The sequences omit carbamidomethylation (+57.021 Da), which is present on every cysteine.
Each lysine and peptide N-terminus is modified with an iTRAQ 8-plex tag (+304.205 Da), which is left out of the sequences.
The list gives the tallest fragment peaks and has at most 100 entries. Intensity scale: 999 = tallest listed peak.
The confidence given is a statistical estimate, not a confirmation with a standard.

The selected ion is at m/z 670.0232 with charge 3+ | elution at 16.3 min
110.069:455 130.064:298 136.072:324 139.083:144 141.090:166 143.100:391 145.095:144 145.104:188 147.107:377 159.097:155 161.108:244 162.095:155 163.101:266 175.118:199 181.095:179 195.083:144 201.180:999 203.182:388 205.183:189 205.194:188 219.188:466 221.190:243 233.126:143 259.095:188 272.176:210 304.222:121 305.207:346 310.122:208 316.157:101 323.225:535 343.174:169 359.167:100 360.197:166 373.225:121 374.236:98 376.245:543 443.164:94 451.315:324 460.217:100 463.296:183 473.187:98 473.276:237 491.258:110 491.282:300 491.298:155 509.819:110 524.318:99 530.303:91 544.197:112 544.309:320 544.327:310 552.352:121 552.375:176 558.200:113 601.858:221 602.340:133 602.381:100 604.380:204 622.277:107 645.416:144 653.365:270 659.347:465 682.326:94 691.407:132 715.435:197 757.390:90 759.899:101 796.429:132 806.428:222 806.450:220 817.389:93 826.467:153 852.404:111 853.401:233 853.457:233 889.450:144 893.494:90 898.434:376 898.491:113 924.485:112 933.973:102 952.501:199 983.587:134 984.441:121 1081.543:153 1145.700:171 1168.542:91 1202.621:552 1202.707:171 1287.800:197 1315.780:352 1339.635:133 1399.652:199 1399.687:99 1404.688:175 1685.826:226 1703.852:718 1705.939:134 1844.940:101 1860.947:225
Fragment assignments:
1202.621 y7
451.315 y1
806.428 b4
604.380 b2
715.435 y3
463.296 a1
552.375 y2
1404.688 y9
491.298 b1
826.467 y4-H2O
691.407 b3
Assignment: WISDSRDEYTK (90%)
Precursor mass error: -2.2 ppm | Explained intensity: 12% | Cleavages seen: 7 of 10 | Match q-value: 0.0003 | Residues the ladder does not order: S5-E8

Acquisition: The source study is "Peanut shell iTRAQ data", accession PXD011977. The sample under study is from Arachis hypogaea. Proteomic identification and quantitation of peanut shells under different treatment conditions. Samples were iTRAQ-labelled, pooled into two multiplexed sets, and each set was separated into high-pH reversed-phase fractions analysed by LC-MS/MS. Proteins were proteolysed with trypsin. The spectra were recorded on TripleTOF 5600.